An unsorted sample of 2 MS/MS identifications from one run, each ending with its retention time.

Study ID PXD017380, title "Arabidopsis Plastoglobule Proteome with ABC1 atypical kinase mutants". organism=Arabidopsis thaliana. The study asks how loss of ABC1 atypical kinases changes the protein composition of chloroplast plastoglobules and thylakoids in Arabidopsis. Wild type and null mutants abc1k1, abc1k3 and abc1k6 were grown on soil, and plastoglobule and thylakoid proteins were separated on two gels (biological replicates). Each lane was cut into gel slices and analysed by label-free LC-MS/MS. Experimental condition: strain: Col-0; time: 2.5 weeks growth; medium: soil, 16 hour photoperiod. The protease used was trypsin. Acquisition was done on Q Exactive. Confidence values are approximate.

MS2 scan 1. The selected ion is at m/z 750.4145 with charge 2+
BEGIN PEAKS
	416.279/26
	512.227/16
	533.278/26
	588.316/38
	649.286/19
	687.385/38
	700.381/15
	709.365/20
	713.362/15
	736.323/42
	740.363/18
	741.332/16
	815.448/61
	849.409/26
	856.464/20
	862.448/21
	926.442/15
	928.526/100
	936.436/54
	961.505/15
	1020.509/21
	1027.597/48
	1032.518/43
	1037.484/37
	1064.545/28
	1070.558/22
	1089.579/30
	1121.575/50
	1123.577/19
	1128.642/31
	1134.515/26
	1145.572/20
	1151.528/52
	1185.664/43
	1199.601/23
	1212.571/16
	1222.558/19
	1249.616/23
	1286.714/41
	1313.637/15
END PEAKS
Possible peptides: {"VNTGTVLQVGDGIAR": "secure, 99%"}
Identified fragments:
588.32  y6
687.39  y7
815.45  y8
928.53  y9
1027.60  y10
1128.64  y11
1185.66  y12
1286.71  y13
1123.58  b12-18
Recorded at 33.9 min

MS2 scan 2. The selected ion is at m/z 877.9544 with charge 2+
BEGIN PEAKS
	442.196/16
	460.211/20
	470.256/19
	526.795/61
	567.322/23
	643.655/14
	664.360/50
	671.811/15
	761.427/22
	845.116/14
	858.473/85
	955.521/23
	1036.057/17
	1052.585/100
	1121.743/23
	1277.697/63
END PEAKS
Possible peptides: {"STSTTPQPPPPPPPPEK": "secure, 99%"}
Identified fragments:
470.26  y4
567.32  y5
664.36  y6
761.43  y7
858.47  y8
955.52  y9
1052.59  y10
526.80  y10^2
1277.70  y12
460.21  b5-18
Recorded at 26.6 min